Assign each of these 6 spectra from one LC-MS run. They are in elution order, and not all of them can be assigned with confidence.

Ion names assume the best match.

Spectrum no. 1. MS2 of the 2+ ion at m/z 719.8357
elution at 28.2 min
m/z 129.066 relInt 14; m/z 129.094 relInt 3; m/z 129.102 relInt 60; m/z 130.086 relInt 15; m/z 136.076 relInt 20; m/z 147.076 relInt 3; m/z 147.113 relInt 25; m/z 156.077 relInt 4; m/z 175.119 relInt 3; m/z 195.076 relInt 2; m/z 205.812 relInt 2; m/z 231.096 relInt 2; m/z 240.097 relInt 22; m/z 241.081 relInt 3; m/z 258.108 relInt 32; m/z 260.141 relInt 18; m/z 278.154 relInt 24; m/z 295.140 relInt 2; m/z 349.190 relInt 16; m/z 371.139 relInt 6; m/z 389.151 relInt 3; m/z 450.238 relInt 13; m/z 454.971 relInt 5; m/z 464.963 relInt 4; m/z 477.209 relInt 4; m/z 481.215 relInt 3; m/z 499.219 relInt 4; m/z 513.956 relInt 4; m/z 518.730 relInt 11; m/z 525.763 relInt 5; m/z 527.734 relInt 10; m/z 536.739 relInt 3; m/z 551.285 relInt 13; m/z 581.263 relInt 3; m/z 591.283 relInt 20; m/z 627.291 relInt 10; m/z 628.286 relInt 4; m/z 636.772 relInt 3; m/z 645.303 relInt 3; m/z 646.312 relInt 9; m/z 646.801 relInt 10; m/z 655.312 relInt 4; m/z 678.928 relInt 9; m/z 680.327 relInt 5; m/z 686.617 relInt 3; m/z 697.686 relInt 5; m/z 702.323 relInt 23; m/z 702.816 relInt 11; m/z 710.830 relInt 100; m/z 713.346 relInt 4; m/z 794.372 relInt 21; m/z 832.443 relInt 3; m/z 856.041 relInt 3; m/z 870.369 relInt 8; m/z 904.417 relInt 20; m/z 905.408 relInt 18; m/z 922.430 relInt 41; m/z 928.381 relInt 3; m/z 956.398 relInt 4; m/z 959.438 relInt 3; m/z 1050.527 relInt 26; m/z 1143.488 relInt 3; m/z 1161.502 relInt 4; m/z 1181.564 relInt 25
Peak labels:
147.113  y1+
278.154  y2+
349.190  y3+
450.238  y4+
551.285  y5+
680.327  y6+
794.372  y7+
922.430  y8+
1050.527  y9+
525.763  y9++
1181.564  y10+
591.283  y10++
655.312  y11++
258.108  b2+
389.151  b3+
645.303  b5+
581.263  b10++
129.102  y1-H2O+
130.086  y1-NH3+
260.141  y2-H2O+
904.417  y8-H2O+
905.408  y8-NH3+
646.312  y11-H2O++
646.801  y11-NH3++
240.097  b2-H2O+
241.081  b2-NH3+
371.139  b3-H2O+
627.291  b5-H2O+
870.369  b7-H2O+
536.739  b9-H2O++
710.830  parent-H2O++
231.096  int ET
Putative peptide: EQMKQNETTAMK
Confidence: 99%
Alternative assignments: none found

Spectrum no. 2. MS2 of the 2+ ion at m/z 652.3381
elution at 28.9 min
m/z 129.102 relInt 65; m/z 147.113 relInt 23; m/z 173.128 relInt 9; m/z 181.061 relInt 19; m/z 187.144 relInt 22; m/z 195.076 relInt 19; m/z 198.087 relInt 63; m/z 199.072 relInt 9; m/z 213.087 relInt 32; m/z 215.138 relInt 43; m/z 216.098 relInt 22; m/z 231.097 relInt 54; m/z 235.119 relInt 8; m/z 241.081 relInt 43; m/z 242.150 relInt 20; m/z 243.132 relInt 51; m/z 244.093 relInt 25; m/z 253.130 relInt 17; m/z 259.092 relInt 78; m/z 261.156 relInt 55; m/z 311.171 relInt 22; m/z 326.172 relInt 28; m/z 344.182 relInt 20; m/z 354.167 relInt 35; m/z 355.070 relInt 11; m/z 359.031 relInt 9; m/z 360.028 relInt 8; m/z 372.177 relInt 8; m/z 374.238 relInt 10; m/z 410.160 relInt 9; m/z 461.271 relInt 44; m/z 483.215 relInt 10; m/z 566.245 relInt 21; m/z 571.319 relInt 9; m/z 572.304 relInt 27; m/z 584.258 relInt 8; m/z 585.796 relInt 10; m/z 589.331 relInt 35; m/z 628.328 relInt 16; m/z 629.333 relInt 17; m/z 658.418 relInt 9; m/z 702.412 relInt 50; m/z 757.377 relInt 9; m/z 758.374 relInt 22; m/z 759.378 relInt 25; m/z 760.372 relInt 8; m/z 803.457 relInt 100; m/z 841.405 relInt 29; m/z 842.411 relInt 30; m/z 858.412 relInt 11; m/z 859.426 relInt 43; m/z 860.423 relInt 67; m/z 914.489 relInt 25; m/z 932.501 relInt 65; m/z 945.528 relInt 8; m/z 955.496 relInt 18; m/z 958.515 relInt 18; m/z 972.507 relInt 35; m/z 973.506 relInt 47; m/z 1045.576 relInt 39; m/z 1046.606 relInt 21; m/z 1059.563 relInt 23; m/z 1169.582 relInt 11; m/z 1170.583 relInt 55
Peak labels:
147.113  y1+
261.156  y2+
374.238  y3+
461.271  y4+
589.331  y5+
702.412  y6+
803.457  y7+
932.501  y8+
1045.576  y9+
259.092  b2+
372.177  b3+
129.102  y1-H2O+
571.319  y5-H2O+
572.304  y5-NH3+
914.489  y8-H2O+
241.081  b2-H2O+
354.167  b3-H2O+
483.215  b4-H2O+
584.258  b5-H2O+
231.097  a2+
344.182  a3+
187.144  int TL-CO
198.087  int QS-H2O
215.138  int TL
216.098  int QS
242.150  int LQ
243.132  int EL
Putative peptide: EELETLQSINK
Confidence: 99%
Alternative assignments: none found

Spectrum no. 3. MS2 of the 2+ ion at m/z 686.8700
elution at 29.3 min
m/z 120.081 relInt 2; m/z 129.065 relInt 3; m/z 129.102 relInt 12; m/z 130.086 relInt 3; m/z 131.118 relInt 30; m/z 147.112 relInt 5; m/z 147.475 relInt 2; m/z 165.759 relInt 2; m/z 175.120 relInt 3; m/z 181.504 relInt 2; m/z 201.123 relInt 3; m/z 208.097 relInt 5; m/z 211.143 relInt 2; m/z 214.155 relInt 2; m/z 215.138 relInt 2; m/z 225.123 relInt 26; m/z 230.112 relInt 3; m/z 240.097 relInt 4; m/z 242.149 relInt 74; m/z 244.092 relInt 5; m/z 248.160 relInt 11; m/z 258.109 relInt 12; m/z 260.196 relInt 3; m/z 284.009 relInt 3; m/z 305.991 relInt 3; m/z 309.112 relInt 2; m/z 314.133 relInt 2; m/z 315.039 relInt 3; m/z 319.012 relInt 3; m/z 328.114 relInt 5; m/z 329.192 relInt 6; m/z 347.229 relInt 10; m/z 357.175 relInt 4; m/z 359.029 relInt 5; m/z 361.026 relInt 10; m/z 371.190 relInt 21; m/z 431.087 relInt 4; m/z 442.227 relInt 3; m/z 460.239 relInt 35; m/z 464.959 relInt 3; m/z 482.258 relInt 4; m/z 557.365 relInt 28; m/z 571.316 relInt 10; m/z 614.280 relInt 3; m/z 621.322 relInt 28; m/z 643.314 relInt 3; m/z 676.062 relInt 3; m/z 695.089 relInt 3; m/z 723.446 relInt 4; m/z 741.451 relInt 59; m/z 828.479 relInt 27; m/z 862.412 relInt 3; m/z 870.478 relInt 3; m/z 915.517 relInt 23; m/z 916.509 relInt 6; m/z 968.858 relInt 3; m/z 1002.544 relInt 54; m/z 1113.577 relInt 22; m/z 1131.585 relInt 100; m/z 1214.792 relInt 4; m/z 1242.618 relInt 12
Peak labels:
147.112  y1+
260.196  y2+
347.229  y3+
557.365  y5+
741.451  y7+
828.479  y8+
915.517  y9+
1002.544  y10+
1131.585  y11+
242.149  b2+
371.190  b3+
129.102  y1-H2O+
130.086  y1-NH3+
723.446  y7-H2O+
1113.577  y11-H2O+
1242.618  y12-NH3+
621.322  y12-H2O++
225.123  b2-NH3+
614.280  b6-H2O+
214.155  a2+
201.123  int LS
211.143  int PL
230.112  int QE-CO
240.097  int QE-H2O
258.109  int QE
482.258  int PSPLS
Putative peptide: IQESSSPSPLSIK
Confidence: 99%
Alternative assignments: none found

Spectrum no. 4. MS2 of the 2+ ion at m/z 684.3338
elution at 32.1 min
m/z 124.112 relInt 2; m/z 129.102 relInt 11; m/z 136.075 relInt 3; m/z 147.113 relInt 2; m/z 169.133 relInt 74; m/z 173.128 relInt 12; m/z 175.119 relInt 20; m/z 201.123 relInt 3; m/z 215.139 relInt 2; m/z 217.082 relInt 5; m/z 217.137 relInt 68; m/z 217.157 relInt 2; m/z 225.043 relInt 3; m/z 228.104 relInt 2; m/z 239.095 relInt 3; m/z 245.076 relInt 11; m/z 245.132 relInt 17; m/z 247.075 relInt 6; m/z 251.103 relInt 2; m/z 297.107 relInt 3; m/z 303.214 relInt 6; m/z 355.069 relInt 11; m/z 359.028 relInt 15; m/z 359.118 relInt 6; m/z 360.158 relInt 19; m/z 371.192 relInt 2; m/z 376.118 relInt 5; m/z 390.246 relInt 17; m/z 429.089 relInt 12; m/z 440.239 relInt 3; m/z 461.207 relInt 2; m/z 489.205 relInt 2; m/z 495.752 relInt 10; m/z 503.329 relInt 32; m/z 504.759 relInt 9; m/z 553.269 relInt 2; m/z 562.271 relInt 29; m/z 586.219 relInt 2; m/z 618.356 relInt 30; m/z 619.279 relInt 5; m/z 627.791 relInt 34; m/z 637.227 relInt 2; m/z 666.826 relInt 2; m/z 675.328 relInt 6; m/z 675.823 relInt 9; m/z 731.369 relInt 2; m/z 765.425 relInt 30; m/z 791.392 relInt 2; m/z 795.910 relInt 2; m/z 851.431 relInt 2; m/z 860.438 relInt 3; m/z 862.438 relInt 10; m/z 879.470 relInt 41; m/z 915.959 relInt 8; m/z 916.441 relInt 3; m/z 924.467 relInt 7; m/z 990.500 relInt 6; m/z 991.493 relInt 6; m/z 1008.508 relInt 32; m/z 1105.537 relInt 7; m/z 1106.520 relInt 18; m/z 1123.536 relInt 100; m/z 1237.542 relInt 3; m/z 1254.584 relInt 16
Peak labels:
175.119  y1+
303.214  y2+
390.246  y3+
503.329  y4+
618.356  y5+
765.425  y6+
879.470  y7+
440.239  y7++
1008.508  y8+
504.759  y8++
1123.536  y9+
562.271  y9++
1254.584  y10+
627.791  y10++
245.132  b2+
360.158  b3+
489.205  b4+
862.438  y7-NH3+
990.500  y8-H2O+
991.493  y8-NH3+
495.752  y8-H2O++
1105.537  y9-H2O+
1106.520  y9-NH3+
553.269  y9-H2O++
1237.542  y10-NH3+
619.279  y10-NH3++
586.219  b5-NH3+
217.137  a2+
461.207  a4+
675.328  parent-H2O++
675.823  parent-NH3++
173.128  int LS-CO
201.123  int LS
217.082  int DE-CO
245.076  int DE
247.075  int MD
359.118  int DEN
376.118  int MDE
Putative peptide: LMDENFDLSKR
Confidence: 99%
Alternative assignments: none found

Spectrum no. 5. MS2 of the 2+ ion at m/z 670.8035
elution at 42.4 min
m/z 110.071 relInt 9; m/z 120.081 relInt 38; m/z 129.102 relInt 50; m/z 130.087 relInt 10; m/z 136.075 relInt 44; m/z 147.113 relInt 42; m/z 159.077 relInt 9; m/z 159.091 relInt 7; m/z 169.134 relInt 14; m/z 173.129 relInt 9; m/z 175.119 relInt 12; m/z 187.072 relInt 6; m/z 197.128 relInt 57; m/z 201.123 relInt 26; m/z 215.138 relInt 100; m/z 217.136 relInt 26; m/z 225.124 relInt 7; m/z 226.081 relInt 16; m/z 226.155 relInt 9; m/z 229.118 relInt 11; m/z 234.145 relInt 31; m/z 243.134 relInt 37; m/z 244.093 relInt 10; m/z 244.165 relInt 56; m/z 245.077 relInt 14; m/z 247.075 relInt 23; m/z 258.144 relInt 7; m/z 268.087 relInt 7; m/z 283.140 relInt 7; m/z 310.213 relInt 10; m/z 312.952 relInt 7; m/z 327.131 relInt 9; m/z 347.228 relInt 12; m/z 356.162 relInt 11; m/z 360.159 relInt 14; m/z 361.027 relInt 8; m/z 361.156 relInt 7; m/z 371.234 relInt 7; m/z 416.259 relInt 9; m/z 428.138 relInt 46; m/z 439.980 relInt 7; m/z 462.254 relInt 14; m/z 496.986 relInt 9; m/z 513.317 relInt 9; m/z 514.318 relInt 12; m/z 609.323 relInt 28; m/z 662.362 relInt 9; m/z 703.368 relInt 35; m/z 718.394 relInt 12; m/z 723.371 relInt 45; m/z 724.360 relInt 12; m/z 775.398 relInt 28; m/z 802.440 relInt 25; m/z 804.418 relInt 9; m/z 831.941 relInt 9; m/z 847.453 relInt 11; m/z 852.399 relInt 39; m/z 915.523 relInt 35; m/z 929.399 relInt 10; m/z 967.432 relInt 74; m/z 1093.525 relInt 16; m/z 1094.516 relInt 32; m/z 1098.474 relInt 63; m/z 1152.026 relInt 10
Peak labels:
147.113  y1+
234.145  y2+
347.228  y3+
462.254  y4+
609.323  y5+
723.371  y6+
852.399  y7+
967.432  y8+
1098.474  y9+
243.134  b2+
129.102  y1-H2O+
130.087  y1-NH3+
225.124  b2-H2O+
356.162  b3-H2O+
215.138  a2+
360.159  int LMD
120.081  F immonium
Putative peptide: ELMDENFDLSK
Confidence: 99%
Alternative assignments: none found

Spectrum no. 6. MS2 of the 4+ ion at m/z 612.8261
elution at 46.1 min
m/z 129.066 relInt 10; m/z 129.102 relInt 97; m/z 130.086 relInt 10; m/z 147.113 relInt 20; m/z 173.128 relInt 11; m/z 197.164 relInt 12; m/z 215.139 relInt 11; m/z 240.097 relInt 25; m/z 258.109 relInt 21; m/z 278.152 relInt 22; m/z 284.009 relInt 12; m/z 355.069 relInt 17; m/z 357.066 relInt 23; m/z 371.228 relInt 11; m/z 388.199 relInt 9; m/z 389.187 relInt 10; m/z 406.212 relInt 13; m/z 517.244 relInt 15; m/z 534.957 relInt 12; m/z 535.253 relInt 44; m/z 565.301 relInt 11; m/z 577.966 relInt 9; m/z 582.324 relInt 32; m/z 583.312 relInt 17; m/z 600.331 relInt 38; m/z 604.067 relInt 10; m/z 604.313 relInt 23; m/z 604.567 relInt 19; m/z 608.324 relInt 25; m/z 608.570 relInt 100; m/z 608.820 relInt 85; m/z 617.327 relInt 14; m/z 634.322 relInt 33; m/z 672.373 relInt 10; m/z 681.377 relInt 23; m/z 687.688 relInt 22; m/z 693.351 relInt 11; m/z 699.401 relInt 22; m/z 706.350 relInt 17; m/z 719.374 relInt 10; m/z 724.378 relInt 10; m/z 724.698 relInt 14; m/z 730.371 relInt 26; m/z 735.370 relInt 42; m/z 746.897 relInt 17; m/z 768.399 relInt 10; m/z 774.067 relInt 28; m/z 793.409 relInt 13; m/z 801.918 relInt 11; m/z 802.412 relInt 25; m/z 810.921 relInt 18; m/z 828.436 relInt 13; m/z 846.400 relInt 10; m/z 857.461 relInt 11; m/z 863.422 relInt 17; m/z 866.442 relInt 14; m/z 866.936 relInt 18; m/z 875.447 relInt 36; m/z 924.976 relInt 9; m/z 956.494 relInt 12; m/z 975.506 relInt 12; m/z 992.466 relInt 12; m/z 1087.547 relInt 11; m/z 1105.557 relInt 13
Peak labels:
147.113  y1+
278.152  y2+
406.212  y3+
535.253  y4+
634.322  y5+
735.370  y6+
863.422  y7+
992.466  y8+
1105.557  y9+
617.327  y10++
681.377  y11++
1087.547  b9+
608.324  b10++
672.373  b11++
857.461  b14++
724.378  b18+++
129.102  y1-H2O+
130.086  y1-NH3+
388.199  y3-H2O+
389.187  y3-NH3+
517.244  y4-H2O+
846.400  y7-NH3+
608.820  y10-NH3++
173.128  a2+
608.570  parent-NH3++++
215.139  int LT
240.097  int EQ-H2O
258.109  int EQ
371.228  int KLE
Putative peptide: SLTEQRKDQ(+0.98)KKLEQTVEQMK
Confidence: 50%
Alternative assignments: SLTEQ(+0.98)RKDQKKLEQTVEQMK, probability 50%

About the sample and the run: Material from Homo sapiens was analysed. The method of fragmentation was HCD.